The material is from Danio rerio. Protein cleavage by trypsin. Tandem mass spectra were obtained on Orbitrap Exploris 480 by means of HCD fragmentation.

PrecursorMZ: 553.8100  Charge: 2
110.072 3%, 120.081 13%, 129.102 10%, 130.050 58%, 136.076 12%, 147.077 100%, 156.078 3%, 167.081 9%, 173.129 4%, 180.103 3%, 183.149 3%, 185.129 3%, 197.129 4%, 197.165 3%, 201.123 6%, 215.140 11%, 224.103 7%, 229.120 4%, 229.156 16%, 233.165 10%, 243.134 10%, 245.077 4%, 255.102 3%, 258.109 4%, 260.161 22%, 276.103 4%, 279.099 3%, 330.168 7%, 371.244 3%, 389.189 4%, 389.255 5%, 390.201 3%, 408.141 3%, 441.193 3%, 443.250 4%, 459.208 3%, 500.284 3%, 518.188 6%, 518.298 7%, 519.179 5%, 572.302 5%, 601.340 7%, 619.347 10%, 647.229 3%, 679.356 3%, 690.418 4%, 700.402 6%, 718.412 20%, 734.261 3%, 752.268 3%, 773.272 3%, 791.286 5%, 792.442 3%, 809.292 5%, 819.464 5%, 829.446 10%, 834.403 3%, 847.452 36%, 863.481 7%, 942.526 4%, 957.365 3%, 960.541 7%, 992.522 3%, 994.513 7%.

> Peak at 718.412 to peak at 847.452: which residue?
Observed 129.040, residue mass 129.043, matched to glutamate (E).

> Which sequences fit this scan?
* KFLETVELQ 0.99

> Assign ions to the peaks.
F immonium 120.081; y1-NH3 130.050; y1 147.077; TV-CO internal 173.129; TV internal 201.123; VE internal 229.120; y2-NH3 243.134; y2 260.161; ETV internal 330.168; b3-H2O 371.244; b3 389.255; FLE internal 390.201; LETV internal 443.250; ETVE internal 459.208; b4-H2O 500.284; b4 518.298; b5-H2O 601.340; b5 619.347; a6 690.418; b6-H2O 700.402; b6 718.412; a7 819.464; b7-H2O 829.446; b7 847.452; b8-H2O 942.526; b8 960.541

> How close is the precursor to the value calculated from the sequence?
By calculation the m/z is 553.8082, which means an error of +3.2 ppm.

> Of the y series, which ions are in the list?
y1 and y2.

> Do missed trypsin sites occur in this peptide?
1, located after K1.

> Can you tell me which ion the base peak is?
The signal at m/z 147.077 corresponds to y1, namely the last residue (Q), charge 1+.